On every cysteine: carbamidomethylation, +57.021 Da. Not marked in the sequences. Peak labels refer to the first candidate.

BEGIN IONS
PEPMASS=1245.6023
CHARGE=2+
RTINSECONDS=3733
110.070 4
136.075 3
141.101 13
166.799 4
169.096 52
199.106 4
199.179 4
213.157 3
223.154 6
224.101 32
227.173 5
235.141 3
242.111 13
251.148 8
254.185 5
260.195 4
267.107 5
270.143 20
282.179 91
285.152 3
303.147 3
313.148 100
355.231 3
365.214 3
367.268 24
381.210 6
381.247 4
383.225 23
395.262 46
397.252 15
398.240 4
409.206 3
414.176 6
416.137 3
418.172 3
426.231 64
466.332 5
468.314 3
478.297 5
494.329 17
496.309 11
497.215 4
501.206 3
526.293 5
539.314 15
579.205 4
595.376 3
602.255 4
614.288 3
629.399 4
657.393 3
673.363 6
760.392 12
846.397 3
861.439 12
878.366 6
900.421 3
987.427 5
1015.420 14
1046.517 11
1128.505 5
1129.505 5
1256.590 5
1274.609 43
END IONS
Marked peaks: 260.195 [y2 +LK], 397.252 [y3 +H], 526.293 [y4 +E], 673.363 [y5 +F], 760.392 [y6 +S], 861.439 [y7 +T], 1046.517 [y9 +GQ], 1274.609 [y11 +PM], 242.111 [b2 +[+43.0058]-TP], 313.148 [b3 +A], 426.231 [b4 +L], 539.314 [b5 +I], 1256.590 [y11-H2O], 224.101 [b2-H2O], 285.152 [a3], 141.101 [internal-PA-CO], 169.096 [internal-PA], 199.179 [internal-LI-CO], 213.157 [internal-IV], 223.154 [internal-HL-CO], 227.173 [internal-LI], 251.148 [internal-HL], 267.107 [internal-EH], 282.179 [internal-PAL], 395.262 [internal-PALI], 414.176 [internal-FEH], 416.137 [internal-GDQD], 418.172 [internal-MGQT], 494.329 [internal-PALIV], 501.206 [internal-SFEH], 602.255 [internal-PMGQTS], 657.393 [internal-PALIVY], 110.070 [Imm-H], 136.075 [Imm-Y]
Proposed sequence: [+43.0058]-TPALIVYGDQDPMGQTSFEHLK
Match confidence: 0.99
Not ruled out: none
Modifications: carbamylation on the N-terminus | Molecular formula: C110H168N28O36S | Calculated mass: 2489.1897 Da | Bond coverage: 12 of 21 | Source protein: Putative protein-lysine deacylase ABHD14B (ABHD14B, Q96IU4) | Location: 152-173 | Organism: Homo sapiens | Observed mass: 2489.190 Da

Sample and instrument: Species sampled: Homo sapiens. Sample conditions: clinical group: histologically normal; time: adult; material: CD4+ T cells; extract: basic reversed-phase peptide fractionation; method: basic reversed-phase fractionation, LTQ Orbitrap Velos; fraction: 24. Proteins were proteolysed with trypsin. Fragmentation used: HCD.